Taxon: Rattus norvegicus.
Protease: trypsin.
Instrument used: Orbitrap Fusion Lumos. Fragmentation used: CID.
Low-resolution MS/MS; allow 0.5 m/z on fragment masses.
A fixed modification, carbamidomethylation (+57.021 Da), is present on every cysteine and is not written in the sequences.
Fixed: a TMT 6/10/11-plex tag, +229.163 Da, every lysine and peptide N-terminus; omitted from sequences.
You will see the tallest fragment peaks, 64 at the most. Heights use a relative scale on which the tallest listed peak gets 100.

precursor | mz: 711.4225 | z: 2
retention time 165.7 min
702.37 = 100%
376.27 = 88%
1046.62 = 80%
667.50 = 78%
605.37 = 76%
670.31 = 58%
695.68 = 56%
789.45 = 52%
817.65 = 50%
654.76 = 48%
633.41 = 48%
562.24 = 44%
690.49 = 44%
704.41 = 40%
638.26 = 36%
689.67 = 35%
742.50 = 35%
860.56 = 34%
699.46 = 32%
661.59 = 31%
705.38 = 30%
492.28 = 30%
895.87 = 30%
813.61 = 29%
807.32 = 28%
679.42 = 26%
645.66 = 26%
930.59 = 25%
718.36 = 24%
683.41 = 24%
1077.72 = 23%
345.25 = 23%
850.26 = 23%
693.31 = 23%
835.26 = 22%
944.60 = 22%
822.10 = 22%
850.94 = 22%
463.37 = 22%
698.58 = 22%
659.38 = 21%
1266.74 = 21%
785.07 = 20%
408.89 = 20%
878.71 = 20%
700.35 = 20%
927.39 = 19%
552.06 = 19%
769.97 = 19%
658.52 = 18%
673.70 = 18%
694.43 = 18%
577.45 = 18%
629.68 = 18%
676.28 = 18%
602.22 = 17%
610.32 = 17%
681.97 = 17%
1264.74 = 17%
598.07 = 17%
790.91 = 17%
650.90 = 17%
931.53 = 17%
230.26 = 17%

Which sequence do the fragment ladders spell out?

Precursor m/z 711.4225 at 2+ works out to 1420.830 Da neutral mass.

y ions read from the C-terminal end; the starting point is water plus a proton (19.018):
y1 376.27: +357.25 = K(+229.16)
y? 562.24: +185.97 = possibly W, or A + D, or E + G, or S + V (order not shown)
y? 633.41: +71.17 = A
y? 704.41: +71.00 = A
y? 817.65: +113.24 = L/I
y? 930.59: +112.94 = L/I
y? 1077.72: +147.13 = F
Whole peptide (MH+) minus the last y ion: 344.12 = D with the terminal +229.16

b series, N-terminal end first, starting from the mass of a proton (1.007):
b1 345.25: +344.24 = D with the terminal +229.16
b2 492.28: +147.03 = F
b3 605.37: +113.09 = L/I
b4 718.36: +112.99 = L/I
b5 789.45: +71.09 = A
b6 860.56: +71.11 = A
b? 1046.62: +186.06 = possibly W, or A + D, or E + G, or S + V (order not shown)
How far from the last b ion to MH+ minus water? 357.21 = K(+229.16)

Partial sequence: DFLLAA[186.06 Da]K. Any L could be I.

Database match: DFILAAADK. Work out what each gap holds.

Gap 186.06 -> AD (186.064)
Total: 1420.833 Da calculated, 1420.830 Da from the precursor.

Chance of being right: 0.99
Fragment matches:
precursor-18^2: 702.37
y1: 376.27
b8: 1046.62
b3: 605.37
b5: 789.45
y6: 817.65
y4: 633.41
y3: 562.24
y5: 704.41
b6: 860.56
b2: 492.28
y7: 930.59
b4: 718.36
y8: 1077.72
b1: 345.25
a3: 577.45